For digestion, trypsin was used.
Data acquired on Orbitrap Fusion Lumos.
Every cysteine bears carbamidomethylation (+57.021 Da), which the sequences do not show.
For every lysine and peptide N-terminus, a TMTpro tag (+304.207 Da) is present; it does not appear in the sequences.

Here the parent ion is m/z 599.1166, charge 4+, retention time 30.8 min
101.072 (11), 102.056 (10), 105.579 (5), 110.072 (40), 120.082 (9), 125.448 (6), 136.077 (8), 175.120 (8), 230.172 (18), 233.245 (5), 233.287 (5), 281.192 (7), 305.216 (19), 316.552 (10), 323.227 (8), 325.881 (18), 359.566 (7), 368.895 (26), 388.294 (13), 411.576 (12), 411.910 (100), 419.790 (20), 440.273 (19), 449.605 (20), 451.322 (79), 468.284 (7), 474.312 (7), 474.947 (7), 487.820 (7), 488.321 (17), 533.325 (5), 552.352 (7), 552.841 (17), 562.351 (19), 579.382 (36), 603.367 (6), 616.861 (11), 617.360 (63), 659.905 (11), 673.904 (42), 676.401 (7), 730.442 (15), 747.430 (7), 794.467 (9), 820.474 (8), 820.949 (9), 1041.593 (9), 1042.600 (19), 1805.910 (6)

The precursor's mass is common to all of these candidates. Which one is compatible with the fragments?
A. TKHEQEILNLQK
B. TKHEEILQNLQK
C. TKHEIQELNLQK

B
b and y ion matches: 10 for A, 13 for B and 8 for C.

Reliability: 0.99
Fragment matches:
451.322  y1
579.382  y2
419.790  b2^2
488.321  b3^2
325.881  b3^3
552.841  b4^2
368.895  b4^3
617.360  b5^2
411.910  b5^3
673.904  b6^2
449.605  b6^3
730.442  b7^2
794.467  b8^2
562.351  y2-NH3
101.072  immonium Q
102.056  immonium E
110.072  immonium H
305.216  intact tag